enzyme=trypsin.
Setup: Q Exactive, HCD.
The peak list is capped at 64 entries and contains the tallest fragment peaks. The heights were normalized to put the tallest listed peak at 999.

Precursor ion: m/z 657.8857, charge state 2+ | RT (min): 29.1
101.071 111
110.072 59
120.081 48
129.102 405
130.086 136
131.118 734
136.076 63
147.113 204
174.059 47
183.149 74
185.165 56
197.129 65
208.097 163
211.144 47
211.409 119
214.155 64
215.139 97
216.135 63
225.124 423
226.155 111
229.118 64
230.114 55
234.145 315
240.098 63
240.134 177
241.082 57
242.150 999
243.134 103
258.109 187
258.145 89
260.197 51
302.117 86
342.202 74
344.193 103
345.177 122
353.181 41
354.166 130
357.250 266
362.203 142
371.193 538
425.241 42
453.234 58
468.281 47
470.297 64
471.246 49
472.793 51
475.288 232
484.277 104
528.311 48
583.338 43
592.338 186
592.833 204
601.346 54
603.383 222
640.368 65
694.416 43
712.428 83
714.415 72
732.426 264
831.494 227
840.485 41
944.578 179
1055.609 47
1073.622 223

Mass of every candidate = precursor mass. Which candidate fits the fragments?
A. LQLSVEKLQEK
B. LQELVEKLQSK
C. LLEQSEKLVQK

Select B (LQELVEKLQSK).

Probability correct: 99%
Labelled peaks: 101.071 (Imm-Q), 129.102 (y1-H2O), 130.086 (y1-NH3), 147.113 (y1), 214.155 (a2), 215.139 (internal EL-CO), 216.135 (y2-H2O), 225.124 (b2-NH3), 229.118 (internal VE), 230.114 (internal QE-CO), 234.145 (y2), 240.098 (internal QE-H2O), 240.134 (internal EK-H2O), 242.150 (b2), 243.134 (internal EL), 258.109 (internal QE), 258.145 (internal EK), 342.202 (internal ELV), 344.193 (y3-H2O), 345.177 (y3-NH3), 353.181 (b3-H2O), 354.166 (b3-NH3), 362.203 (y3), 371.193 (b3), 468.281 (b8-H2O++), 470.297 (internal LVEK), 471.246 (internal ELVE), 472.793 (y8++), 475.288 (y4), 484.277 (b4), 528.311 (y9-H2O++), 592.338 (y10-H2O++), 592.833 (y10-NH3++), 601.346 (y10++), 603.383 (y5), 714.415 (y6-H2O), 732.426 (y6), 831.494 (y7), 840.485 (b7), 944.578 (y8), 1055.609 (y9-H2O), 1073.622 (y9)